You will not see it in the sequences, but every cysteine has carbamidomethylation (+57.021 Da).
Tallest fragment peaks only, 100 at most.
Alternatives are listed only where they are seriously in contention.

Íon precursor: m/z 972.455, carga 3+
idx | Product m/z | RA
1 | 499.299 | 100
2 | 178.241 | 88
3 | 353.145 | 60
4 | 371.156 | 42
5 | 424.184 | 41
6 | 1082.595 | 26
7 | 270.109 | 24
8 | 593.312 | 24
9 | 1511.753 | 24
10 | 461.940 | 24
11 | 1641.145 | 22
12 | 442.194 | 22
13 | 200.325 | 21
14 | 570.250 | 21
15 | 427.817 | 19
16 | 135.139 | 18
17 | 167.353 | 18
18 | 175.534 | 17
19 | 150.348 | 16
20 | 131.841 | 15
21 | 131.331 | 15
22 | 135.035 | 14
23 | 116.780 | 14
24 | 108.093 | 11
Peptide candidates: {"[+26.0157]-AGDTAQTEVAADTM[+15.9949]HYEGVVAAADGPGIR": 0.40, "none of these": 0.60}
Neutral mass: 2914.343 Da
Annotation: 270.109 is b3+, 353.145 is b4-H2O+, 371.156 is b4+, 424.184 is b5-H2O+, 442.194 is b5+, 499.299 is y5+, 570.250 is b6+, 1082.595 is y12+, 1511.753 is y15+

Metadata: The sample material stems from Prevotella intermedia ATCC 25611 = DSM 20706. Experimental condition: strain: ATCC 25611; medium: brain-heart infusion and tryptic soy broth with hemin, vitamin K and cysteine; time: 24 h growth. The proteins underwent trypsin digestion. The peptides were measured on Orbitrap Fusion Lumos.